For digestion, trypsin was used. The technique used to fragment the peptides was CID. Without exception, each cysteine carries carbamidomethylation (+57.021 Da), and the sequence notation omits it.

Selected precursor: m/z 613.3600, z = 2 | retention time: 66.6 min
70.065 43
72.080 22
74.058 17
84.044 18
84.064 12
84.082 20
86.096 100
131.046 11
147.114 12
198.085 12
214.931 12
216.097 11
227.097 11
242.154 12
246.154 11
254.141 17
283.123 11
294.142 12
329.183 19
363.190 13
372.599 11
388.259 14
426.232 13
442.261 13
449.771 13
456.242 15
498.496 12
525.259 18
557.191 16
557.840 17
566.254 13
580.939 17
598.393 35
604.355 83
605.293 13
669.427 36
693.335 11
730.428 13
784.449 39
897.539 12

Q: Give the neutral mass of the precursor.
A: Take the m/z, subtract 1.00728, multiply what remains by 2, and you get 1224.705 Da.

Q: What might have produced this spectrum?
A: QSLLDAPIIQK
Conf.: 99%

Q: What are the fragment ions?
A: y1 (147.114); y3 (388.259); y5 (598.393); y6 (669.427); y7 (784.449); y8 (897.539); b2 (216.097); b3 (329.183); b4 (442.261); b2-H2O (198.085); precursor-H2O²⁺ (604.355); imm P (70.065); imm Q-NH3 (84.044); imm L/I (86.096)